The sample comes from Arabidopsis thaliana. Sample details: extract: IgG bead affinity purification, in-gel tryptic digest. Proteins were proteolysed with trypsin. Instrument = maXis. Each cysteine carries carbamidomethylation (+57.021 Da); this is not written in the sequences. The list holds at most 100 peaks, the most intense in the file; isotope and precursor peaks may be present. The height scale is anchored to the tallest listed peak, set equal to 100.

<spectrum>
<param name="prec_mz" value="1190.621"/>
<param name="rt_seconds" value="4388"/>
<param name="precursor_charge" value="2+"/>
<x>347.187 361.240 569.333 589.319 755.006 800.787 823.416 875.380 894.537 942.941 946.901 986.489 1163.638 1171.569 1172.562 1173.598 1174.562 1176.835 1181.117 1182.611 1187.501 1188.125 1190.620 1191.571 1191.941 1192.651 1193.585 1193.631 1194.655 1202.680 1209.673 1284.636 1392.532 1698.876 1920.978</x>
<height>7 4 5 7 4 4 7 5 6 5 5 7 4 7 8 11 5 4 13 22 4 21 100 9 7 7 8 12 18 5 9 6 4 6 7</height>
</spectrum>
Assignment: NVELLNLQTALGQYYAEIEAK
How sure: 90%
Runners-up: none
PTMs: none; Formula: C107H170N26O35; Matched intensity: 49%; Stretches of unproven order: N1-L5, N6-A10, G12-Q13, Y15-A16, E19-K21
Matched peaks: y3 = 347.187 | b5 = 569.333 | y5 = 589.319 | y7 = 823.416 | y8 = 986.489 | y10 = 1171.569 | y10 isotope = 1172.562 | p++ = 1190.620 | b11-NH3 = 1192.651 | b11 = 1209.673 | y11 = 1284.636 | b17 = 1920.978